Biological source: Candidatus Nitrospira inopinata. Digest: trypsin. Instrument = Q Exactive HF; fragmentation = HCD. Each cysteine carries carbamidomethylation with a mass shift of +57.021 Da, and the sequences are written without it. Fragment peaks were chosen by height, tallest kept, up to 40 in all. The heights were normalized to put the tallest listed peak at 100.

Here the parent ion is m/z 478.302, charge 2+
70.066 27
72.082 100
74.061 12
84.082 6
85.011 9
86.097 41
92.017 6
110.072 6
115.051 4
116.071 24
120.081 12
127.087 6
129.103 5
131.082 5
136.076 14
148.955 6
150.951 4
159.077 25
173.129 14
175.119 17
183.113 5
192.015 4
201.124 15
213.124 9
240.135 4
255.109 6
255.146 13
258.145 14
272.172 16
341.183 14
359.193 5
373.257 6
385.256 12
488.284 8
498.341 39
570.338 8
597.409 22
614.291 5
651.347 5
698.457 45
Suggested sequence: TGVTVIIPR - near certain, 99%
PTMs: none | Calculated monoisotopic mass: 954.5862 Da | Bond coverage: 7 of 8 | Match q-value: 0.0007 | Protein: Peptidase S58 (dmpA, A0A0S4KR80) | Residues: 94-102 | Protein's organism: Candidatus Nitrospira | Order not fixed by the main ion series: T1-G2
Peak assignments: 175.119 y1 | 272.172 y2 | 385.256 y3 | 498.341 y4 | 597.409 y5 | 698.457 y6 | 159.077 b2 | 258.145 b3 | 359.193 b4 | 255.146 y2-NH3 | 240.135 b3-H2O | 341.183 b4-H2O | 74.061 a1 | 131.082 a2 | 173.129 internal VT-CO | 183.113 internal VT-H2O | 201.124 internal VT | 70.066 P immonium | 72.082 V immonium | 86.097 L/I immonium